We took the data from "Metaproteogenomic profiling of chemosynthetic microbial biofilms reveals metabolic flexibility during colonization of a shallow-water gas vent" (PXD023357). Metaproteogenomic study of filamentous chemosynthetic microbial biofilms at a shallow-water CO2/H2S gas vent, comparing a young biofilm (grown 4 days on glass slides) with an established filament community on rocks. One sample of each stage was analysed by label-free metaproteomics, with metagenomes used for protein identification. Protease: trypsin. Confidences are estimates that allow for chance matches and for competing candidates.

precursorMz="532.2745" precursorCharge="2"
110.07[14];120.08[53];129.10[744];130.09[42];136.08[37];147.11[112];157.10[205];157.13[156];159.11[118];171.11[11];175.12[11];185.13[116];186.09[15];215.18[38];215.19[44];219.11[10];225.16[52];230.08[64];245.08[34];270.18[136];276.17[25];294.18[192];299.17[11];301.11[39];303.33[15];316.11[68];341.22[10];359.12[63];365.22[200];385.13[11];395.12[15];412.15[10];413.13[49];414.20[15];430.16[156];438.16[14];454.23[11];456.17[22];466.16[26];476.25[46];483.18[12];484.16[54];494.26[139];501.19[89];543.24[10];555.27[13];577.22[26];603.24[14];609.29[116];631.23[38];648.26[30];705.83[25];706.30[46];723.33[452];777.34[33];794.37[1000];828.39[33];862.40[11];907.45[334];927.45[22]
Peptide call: GVIANDEAFK
Match probability: 0.99
Backbone bonds with an ion: 8 of 9; Measured neutral mass: 1062.534 Da
Peak annotations:
110.07[14] ?;120.08[53] imm F;129.10[744] a2;130.09[42] y1-NH3;136.08[37] ?;147.11[112] y1;157.10[205] b2;157.13[156] internal IA-CO;159.11[118] ?;171.11[11] ?;175.12[11] ?;185.13[116] internal IA;186.09[15] internal AN;215.18[38] ?;215.19[44] ?;219.11[10] internal AF;225.16[52] ?;230.08[64] internal ND;245.08[34] internal DE;270.18[136] b3;276.17[25] y2-H2O;294.18[192] y2;299.17[11] internal IAN;301.11[39] internal AND;303.33[15] ?;316.11[68] internal DEA;341.22[10] b4;359.12[63] internal NDE;365.22[200] y3;385.13[11] ?;395.12[15] ?;412.15[10] ?;413.13[49] ?;414.20[15] internal IAND;430.16[156] internal ANDE;438.16[14] ?;454.23[11] y8²⁺;456.17[22] ?;466.16[26] ?;476.25[46] y4-H2O;483.18[12] ?;484.16[54] ?;494.26[139] y4;501.19[89] ?;543.24[10] ?;555.27[13] ?;577.22[26] ?;603.24[14] ?;609.29[116] y5;631.23[38] ?;648.26[30] ?;705.83[25] ?;706.30[46] y6-NH3;723.33[452] y6;777.34[33] y7-NH3;794.37[1000] y7;828.39[33] ?;862.40[11] ?;907.45[334] y8;927.45[22] ?